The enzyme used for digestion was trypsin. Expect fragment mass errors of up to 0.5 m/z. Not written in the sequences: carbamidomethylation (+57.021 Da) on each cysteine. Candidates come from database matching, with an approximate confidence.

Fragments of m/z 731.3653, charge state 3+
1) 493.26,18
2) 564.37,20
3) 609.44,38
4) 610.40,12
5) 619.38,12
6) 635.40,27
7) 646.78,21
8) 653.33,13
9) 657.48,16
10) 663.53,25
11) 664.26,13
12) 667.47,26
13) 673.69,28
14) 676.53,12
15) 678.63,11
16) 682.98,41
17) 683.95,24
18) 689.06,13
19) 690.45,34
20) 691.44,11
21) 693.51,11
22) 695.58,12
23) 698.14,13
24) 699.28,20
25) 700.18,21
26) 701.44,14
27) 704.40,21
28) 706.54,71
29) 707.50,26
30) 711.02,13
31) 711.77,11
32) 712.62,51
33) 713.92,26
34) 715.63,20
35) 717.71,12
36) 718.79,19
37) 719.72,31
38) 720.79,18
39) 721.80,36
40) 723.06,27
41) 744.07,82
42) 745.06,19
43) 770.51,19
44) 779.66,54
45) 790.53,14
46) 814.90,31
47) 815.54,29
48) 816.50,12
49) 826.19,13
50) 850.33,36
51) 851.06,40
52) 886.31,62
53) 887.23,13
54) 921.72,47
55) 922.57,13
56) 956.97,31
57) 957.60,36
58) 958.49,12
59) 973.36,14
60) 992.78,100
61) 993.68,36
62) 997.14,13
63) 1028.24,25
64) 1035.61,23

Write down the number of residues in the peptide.
26 residues in total.

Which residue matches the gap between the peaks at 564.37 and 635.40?
Peak-to-peak difference 71.03; matches alanine (A), residue mass 71.04.

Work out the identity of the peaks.
619.38 y6
690.45 y7 +A
609.44 y14++
695.58 y16++ +GD
744.07 y17++ +P
779.66 y18++ +A
814.90 y19++ +A
850.33 y20++ +A
886.31 y21++ +A
921.72 y22++ +A
956.97 y23++ +A
992.78 y24++ +A
1028.24 y25++ +A
493.26 b6
564.37 b7 +A
635.40 b8 +A
706.54 b9 +A
691.44 y7 iso1
707.50 b9 iso1

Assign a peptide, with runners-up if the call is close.
HAAAAAAAAPGDGGGGAEVAGSATKR (almost certain)

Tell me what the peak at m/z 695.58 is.
The ion y16++ gives the peak at m/z 695.58; it corresponds to the last 16 residues (GDGGGGAEVAGSATKR), charge 2+.

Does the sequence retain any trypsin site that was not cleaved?
1 (after K25).

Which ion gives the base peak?
The ion observed at m/z 992.78 is y24++. It represents the last 24 residues (AAAAAAAPGDGGGGAEVAGSATKR), charge 2+.